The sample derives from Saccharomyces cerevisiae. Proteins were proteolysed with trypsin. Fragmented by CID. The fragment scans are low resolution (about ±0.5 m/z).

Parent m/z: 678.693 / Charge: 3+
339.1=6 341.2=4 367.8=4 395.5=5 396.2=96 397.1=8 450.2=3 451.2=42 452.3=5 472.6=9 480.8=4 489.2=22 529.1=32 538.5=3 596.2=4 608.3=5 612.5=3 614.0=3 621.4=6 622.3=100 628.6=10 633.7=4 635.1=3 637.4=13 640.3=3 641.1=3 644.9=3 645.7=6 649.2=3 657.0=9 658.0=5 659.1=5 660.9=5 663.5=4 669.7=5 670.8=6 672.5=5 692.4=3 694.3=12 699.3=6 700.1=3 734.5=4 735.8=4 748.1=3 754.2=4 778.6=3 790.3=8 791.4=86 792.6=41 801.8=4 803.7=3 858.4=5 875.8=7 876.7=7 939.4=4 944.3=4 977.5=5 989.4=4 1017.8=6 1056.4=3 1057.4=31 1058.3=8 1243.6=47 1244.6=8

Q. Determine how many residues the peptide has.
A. 11 amino acid residues.

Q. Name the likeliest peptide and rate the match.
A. [+304.2054]-M[+15.9949]YEEALWPGWK[+304.2054]
Probability correct: 99%

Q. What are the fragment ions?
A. 396.2: y4^2 | 451.2: y1 | 472.6: b5^2 | 489.2: y5^2 | 529.1: b6^2 | 622.3: b7^2 | 637.4: y2 | 670.8: b8^2 | 694.3: y3 | 699.3: b9^2 | 791.4: y4 | 944.3: b5 | 977.5: y5 | 1057.4: b6 | 1058.3: b6 M+1 | 1243.6: b7 | 1244.6: b7 M+1

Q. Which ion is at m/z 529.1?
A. The peak at m/z 529.1 is the ion b6^2, which here means the first 6 residues (MYEEAL), charge 2+.

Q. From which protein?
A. Flavohemoprotein (YHB1, P39676), residues 140 to 150.

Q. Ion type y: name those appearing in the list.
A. y1, y2, y3, y4 and y5.

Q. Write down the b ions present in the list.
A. b5, b6, b7, b8 and b9.